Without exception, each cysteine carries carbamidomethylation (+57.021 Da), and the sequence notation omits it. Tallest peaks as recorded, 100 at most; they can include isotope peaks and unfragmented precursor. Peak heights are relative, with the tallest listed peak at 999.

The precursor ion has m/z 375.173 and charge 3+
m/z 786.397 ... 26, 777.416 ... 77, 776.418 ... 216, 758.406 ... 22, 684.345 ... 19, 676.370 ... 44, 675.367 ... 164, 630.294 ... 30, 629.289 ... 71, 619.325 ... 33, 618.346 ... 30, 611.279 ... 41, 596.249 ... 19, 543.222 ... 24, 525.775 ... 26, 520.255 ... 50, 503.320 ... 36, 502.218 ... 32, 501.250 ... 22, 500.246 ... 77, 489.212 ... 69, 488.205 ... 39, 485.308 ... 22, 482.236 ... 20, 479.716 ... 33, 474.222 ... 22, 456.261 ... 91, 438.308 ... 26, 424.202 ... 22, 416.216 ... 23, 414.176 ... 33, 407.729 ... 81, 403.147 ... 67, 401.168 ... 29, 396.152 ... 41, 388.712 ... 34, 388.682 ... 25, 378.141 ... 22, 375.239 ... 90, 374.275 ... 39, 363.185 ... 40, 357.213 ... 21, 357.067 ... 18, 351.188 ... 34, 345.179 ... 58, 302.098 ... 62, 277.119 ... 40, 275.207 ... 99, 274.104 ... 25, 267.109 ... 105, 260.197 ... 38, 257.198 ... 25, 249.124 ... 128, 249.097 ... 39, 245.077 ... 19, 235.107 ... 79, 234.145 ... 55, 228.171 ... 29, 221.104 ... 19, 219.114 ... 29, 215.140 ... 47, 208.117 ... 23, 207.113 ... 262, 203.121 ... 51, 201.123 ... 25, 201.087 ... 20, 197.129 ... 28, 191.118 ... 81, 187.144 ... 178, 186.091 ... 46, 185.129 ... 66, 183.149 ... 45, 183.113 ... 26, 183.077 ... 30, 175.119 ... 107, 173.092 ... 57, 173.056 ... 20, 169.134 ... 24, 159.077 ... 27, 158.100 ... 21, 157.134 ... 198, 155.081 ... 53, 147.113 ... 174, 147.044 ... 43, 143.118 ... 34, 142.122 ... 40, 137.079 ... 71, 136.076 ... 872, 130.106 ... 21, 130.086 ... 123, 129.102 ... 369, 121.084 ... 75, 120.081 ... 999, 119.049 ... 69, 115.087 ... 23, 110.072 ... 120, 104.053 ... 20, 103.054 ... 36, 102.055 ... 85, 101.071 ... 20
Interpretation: FEAFEHESK (confidence 99%)
Chemical formula: C51H70N12O17; Theoretical neutral mass: 1122.4982 Da; Share of listed intensity explained: 37%; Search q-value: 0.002; Neutral mass: 1122.497 Da
Labelled peaks: y1 (147.113), y2 (234.145), y3 (363.185), y4 (500.246), y5 (629.289), y6++ (388.682), y7++ (424.202), b2 (277.119), y1-H2O (129.102), y1-NH3 (130.086), y3-H2O (345.179), y3-H2O++ (173.092), y4-H2O (482.236), y5-H2O (611.279), y8-H2O++ (479.716), a2 (249.124), int(EHE-H2O) (378.141), int(EHE) (396.152), int(FEH) (414.176), int(FEHE) (543.222), imm(E) (102.055), imm(H) (110.072), imm(F) (120.081), imm(F) iso1 (121.084), y1-H2O iso1 (130.106), y4 iso1 (501.250), y5 iso1 (630.294)
Probably co-isolated: YALTGDEVKK [z=3] - b2 (235.107), y2 (275.207), y3 (374.275), y4 (503.320), y5 (618.346), y6 (675.367), y7 (776.418)

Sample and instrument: Taxonomy: Dreissena rostriformis bugensis. Quagga mussels (Dreissena bugensis) were exposed for nine days to microplastic particles of polyamide, polyethylene terephthalate, polystyrene or polylactic acid, or to ground mussel shell as a natural particle control. Behaviour, antioxidant enzyme activity and the digestive gland proteome were compared between exposure groups. Recorded for this sample: material: digestive gland. Protease used: trypsin. Recorded on Q Exactive HF-X.